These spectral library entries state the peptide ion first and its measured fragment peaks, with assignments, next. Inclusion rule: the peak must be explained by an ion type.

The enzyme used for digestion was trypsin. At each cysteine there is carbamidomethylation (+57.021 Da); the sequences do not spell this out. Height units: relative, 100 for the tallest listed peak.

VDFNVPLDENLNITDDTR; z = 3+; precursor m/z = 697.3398
- Peak: 175.119, Intensity: 11 y1
- Peak: 183.149, Intensity: 22 internal PL-CO
- Peak: 186.123, Intensity: 7 internal NV-CO
- Peak: 187.108, Intensity: 3 a2
- Peak: 187.144, Intensity: 2 internal IT-CO
- Peak: 200.139, Intensity: 9 internal NL-CO
- Peak: 211.144, Intensity: 10 internal PL
- Peak: 214.119, Intensity: 6 internal NV
- Peak: 215.103, Intensity: 13 b2
- Peak: 215.138, Intensity: 2 internal IT
- Peak: 228.134, Intensity: 11 internal NL
- Peak: 235.107, Intensity: 7 internal DF-CO
- Peak: 245.076, Intensity: 2 internal DE
- Peak: 262.118, Intensity: 25 internal FN
- Peak: 263.103, Intensity: 6 internal DF
- Peak: 276.166, Intensity: 100 y2
- Peak: 326.171, Intensity: 23 internal PLD
- Peak: 359.119, Intensity: 7 internal DEN
- Peak: 361.187, Intensity: 6 internal FNV
- Peak: 362.171, Intensity: 6 b3
- Peak: 377.146, Intensity: 22 internal DFN
- Peak: 391.195, Intensity: 16 y3
- Peak: 448.218, Intensity: 8 a4
- Peak: 455.212, Intensity: 9 internal PLDE
- Peak: 458.207, Intensity: 3 b4-H2O
- Peak: 459.187, Intensity: 5 b4-NH3
- Peak: 476.213, Intensity: 38 b4
- Peak: 506.219, Intensity: 17 y4
- Peak: 547.288, Intensity: 8 a5
- Peak: 558.260, Intensity: 6 b5-NH3
- Peak: 569.260, Intensity: 18 internal PLDEN
- Peak: 575.282, Intensity: 23 b5
- Peak: 607.268, Intensity: 66 y5
- Peak: 682.340, Intensity: 11 internal PLDENL
- Peak: 683.333, Intensity: 3 internal PLDENL isotope
- Peak: 720.353, Intensity: 34 y6
- Peak: 817.371, Intensity: 11 y7-NH3
- Peak: 834.397, Intensity: 52 y7
- Peak: 930.445, Intensity: 6 y8-NH3
- Peak: 947.470, Intensity: 12 y8
- Peak: 1044.490, Intensity: 3 y9-NH3
- Peak: 1061.521, Intensity: 8 y9
- Peak: 1143.522, Intensity: 5 b10
- Peak: 1190.566, Intensity: 6 y10
- Peak: 1418.681, Intensity: 6 y12
Reliability: 0.99

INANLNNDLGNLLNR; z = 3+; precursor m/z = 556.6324
- Peak: 175.119, Intensity: 21 y1
- Peak: 200.140, Intensity: 5 a2
- Peak: 211.109, Intensity: 3 b2-NH3
- Peak: 228.135, Intensity: 28 b2
- Peak: 272.134, Intensity: 6 y2-NH3
- Peak: 289.162, Intensity: 17 y2
- Peak: 299.170, Intensity: 5 b3
- Peak: 300.129, Intensity: 5 internal NAN
- Peak: 385.217, Intensity: 9 y3-NH3
- Peak: 402.246, Intensity: 33 y3
- Peak: 413.214, Intensity: 17 b4
- Peak: 515.331, Intensity: 23 y4
- Peak: 629.373, Intensity: 10 y5
- Peak: 669.366, Intensity: 18 y6-NH3
- Peak: 686.393, Intensity: 100 y6
- Peak: 799.480, Intensity: 17 y7
Reliability: 0.99